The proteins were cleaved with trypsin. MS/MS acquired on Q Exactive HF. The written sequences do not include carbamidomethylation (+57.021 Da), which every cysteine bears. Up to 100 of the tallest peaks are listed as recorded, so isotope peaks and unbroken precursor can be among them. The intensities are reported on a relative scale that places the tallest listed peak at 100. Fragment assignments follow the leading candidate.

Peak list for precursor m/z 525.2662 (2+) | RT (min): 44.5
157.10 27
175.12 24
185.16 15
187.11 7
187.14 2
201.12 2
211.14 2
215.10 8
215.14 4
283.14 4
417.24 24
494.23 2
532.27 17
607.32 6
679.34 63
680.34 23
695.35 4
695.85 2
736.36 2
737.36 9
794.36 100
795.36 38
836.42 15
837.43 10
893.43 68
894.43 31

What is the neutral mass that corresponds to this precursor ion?
1048.518 Da, i.e. (m/z − 1.00728) × 2.

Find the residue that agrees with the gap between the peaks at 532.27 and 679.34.
The gap comes to 147.07. The residue that fits is phenylalanine (F), residue mass 147.07.

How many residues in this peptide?
It has 9 residues.

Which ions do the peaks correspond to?
157.10 (b2); 175.12 (y1); 187.11 (int(VD-CO)); 215.10 (int(VD)); 417.24 (y3); 532.27 (y4); 679.34 (y5); 680.34 (y5+i); 794.36 (y6); 795.36 (y6+i); 893.43 (y7); 894.43 (y7+i)

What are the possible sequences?
GVVDFDLER (confident, 99%)